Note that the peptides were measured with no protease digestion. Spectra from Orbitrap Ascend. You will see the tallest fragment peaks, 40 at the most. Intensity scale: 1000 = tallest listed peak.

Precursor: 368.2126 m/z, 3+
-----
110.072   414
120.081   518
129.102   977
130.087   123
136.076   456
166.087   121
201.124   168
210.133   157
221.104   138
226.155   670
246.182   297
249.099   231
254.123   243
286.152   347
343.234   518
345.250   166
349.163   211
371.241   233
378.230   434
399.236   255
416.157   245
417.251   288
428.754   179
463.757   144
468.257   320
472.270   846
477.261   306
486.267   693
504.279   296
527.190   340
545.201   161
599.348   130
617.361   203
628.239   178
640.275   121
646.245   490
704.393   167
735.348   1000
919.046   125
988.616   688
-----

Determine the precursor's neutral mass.
1101.616 Da, calculated as (m/z − 1.00728) × 3.

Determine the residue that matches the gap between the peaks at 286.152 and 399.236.
Measured gap 113.084 versus residue mass 113.084: a match to leucine or isoleucine (L/I).

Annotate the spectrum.
y4 504.28
y5 +L 617.36
y6 +S 704.39
b2 +RE 286.15
b3 +I 399.24
b4 +S 486.27
b5 +L 599.35
b6^2 +R 378.23
y2-H2O 201.12
b4-H2O 468.26
b8-H2O^2 477.26
a3 371.24

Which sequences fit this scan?
REISLRESL [very strong, 99%]